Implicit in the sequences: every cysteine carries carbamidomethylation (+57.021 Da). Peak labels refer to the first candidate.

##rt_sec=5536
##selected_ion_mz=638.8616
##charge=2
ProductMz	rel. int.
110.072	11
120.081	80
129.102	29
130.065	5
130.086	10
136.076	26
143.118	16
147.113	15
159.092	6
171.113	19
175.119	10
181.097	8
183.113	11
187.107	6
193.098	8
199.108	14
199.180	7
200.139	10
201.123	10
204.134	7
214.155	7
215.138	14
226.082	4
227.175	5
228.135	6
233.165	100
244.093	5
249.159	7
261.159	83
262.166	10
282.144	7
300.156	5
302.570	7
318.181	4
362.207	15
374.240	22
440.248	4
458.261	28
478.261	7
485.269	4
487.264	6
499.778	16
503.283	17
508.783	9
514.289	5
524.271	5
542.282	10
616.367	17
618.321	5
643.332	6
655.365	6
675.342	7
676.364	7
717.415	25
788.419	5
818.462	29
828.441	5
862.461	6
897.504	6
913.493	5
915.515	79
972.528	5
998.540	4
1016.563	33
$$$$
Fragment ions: y1 147.113, y2 204.134, y4 374.240, y5 503.283, y6 616.367, y7 717.415, y8 818.462, y9 915.515, y9^2+ 458.261, y10^2+ 508.783, b2 261.159, b3 362.207, b9 1016.563, y1-H2O 129.102, y1-NH3 130.086, y2-NH3 187.107, y5-H2O 485.269, y9-H2O 897.504, y10-H2O^2+ 499.778, a2 233.165, internal-LG-CO 143.118, internal-LG 171.113, internal-TP-H2O 181.097, internal-TP 199.108, internal-LT 215.138, internal-LGG 228.135, internal-TPT-H2O 282.144, internal-TPT 300.156, internal-PTTLE 542.282, internal-PTTLEL 655.365, F immonium 120.081
Candidate sequences:
1. FLTPTTLELGGK: 99%
Chemical formula: C59H97N13O18; Precursor mass error: +0.9 ppm; Backbone bonds with an ion: 10 of 11; Measured neutral mass: 1275.709 Da; Order not fixed by the main ion series: F1-L2

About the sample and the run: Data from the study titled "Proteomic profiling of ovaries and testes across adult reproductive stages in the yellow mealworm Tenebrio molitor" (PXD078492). Taxonomy: Tenebrio molitor. Recorded for this sample: material: ovary; time: 1 days post-eclosion. The peptides come from proteins digested with trypsin. Instrument = Q Exactive HF; fragmentation = HCD.